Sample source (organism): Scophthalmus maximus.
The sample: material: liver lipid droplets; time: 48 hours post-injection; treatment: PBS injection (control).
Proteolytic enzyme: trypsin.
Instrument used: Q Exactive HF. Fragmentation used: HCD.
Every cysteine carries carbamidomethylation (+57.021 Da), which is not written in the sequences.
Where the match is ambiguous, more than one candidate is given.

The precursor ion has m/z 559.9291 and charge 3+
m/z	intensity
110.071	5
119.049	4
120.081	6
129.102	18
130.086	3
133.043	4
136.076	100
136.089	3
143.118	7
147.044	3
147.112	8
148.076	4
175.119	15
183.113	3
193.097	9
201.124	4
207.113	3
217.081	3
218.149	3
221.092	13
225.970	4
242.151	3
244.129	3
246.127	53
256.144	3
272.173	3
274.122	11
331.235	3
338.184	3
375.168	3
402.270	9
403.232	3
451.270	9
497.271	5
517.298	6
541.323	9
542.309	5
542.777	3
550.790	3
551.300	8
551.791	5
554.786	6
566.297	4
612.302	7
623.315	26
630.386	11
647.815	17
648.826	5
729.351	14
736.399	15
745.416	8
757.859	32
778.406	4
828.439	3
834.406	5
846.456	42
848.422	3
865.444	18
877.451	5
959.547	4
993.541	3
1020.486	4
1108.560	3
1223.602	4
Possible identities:
1) YGYAN(deam)DKEIGDLYR [0.99]
Precursor mass error: -1.6 ppm; Cleavages seen: 13 of 13; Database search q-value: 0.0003
Explained peaks: Y immonium at 136.076; y1 at 175.119; a2 at 193.097; b2 at 221.092; internal DK at 244.129; y2 at 338.184; y3 at 451.270; y8++ at 497.271; y9++ at 554.786; y4 at 566.297; y10++ at 612.302; y5 at 623.315; y11++ at 647.815; y12++ at 729.351; y6 at 736.399; y13++ at 757.859; y7-NH3 at 848.422; y7 at 865.444; y8 at 993.541; y9 at 1108.560; y10 at 1223.602